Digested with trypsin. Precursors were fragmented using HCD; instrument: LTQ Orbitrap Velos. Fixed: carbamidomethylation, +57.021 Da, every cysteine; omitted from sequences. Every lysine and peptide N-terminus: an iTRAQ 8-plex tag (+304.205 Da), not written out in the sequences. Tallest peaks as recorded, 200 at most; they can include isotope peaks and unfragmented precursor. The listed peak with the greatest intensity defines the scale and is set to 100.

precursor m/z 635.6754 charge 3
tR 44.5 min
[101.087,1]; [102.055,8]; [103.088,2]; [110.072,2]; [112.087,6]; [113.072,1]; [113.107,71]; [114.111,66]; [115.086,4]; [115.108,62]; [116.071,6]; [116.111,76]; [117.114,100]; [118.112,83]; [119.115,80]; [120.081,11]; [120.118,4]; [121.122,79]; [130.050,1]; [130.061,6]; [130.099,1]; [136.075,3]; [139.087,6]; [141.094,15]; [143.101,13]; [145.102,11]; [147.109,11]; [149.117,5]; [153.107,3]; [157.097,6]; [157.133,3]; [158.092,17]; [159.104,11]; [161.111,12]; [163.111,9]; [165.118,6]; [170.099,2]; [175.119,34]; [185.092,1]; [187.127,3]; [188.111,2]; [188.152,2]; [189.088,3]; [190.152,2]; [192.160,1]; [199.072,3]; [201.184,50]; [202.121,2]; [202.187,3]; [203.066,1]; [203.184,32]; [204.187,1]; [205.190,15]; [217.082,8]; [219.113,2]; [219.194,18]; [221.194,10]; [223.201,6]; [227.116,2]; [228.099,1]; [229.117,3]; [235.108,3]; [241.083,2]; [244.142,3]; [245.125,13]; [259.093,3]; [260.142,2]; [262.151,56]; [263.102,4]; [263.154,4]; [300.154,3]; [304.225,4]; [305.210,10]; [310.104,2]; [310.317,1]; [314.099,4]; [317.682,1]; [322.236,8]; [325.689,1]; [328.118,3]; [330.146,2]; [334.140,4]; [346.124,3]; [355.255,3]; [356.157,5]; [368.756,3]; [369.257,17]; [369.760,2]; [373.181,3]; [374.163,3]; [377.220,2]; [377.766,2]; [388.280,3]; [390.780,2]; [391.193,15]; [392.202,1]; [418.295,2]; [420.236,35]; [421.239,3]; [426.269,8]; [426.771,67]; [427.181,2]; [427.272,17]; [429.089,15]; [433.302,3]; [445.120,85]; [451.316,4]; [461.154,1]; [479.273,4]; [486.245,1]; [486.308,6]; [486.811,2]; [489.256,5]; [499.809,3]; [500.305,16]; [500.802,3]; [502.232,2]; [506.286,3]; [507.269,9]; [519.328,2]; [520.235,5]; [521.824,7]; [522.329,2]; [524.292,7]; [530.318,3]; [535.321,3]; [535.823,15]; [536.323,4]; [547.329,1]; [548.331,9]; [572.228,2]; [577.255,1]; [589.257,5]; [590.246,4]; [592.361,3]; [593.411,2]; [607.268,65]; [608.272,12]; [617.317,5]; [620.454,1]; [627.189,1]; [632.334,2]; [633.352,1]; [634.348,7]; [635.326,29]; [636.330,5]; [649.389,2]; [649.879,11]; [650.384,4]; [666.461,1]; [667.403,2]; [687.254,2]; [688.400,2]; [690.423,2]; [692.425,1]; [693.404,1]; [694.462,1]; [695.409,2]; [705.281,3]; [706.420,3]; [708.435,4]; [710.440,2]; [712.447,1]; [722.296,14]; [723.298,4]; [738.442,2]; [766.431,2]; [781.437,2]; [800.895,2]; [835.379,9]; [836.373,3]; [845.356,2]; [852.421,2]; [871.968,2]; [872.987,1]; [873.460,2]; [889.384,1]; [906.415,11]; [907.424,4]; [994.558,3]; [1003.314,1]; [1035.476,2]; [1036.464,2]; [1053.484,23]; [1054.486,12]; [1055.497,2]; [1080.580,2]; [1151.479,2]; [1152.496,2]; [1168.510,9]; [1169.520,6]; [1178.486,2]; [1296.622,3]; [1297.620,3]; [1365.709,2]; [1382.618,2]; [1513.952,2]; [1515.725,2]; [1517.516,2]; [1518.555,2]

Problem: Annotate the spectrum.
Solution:
y1: 175.119
y2: 262.151
y3: 391.193
y4: 520.235
y5: 607.268
y6: 722.296
y7: 835.379
y8: 906.415
y9: 1053.484
y10: 1168.510
b1++: 369.257
b2++: 426.771
b3++: 500.305
b4++: 535.823
b6++: 649.879
b7++: 693.404
y1-NH3: 158.092
y2-H2O: 244.142
y2-NH3: 245.125
y3-H2O: 373.181
y3-NH3: 374.163
y4-H2O: 502.232
y5-H2O: 589.257
y5-NH3: 590.246
y8-NH3: 889.384
y9-H2O: 1035.476
y9-NH3: 1036.464
y10-NH3: 1151.479
internal SE-CO: 189.088
internal SE-H2O: 199.072
internal DS: 203.066
internal SE: 217.082
internal FA: 219.113
internal LD: 229.117
internal DF-CO: 235.108
internal EE-H2O: 241.083
internal EE: 259.093
internal DF: 263.102
internal ALD: 300.154
internal SEE-H2O: 328.118
internal DFA: 334.140
internal SEE: 346.124
internal DSEE: 461.154
immonium E: 102.055
immonium R-NH3: 112.087
whole tag: 305.210
reporter ion: 113.107
reporter ion: 114.111
reporter ion: 115.108
reporter ion: 116.111
reporter ion: 117.114
reporter ion: 118.112
reporter ion: 119.115
reporter ion: 120.118
reporter ion: 121.122
y2 iso1: 263.154
b1++ iso1: 369.760
y3 iso1: 392.202
b2++ iso1: 427.272
b3++ iso1: 500.802
b4++ iso1: 536.323
y5 iso1: 608.272
b6++ iso1: 650.384
y6 iso1: 723.298
y7 iso1: 836.373
y8 iso1: 907.424
y9 iso1: 1054.486
y9 iso2: 1055.497
y10-NH3 iso1: 1152.496
y10 iso1: 1169.520

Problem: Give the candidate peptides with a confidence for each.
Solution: KDFALDSEESR, 99%

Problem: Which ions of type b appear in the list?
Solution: b1, b2, b3, b4, b6 and b7.

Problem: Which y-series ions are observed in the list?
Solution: y1, y2, y3, y4, y5, y6, y7, y8, y9 and y10.

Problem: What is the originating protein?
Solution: CCR4-NOT transcription complex, subunit 1 (Cnot1, G3V7M0, Rattus norvegicus), residues 1426 to 1436.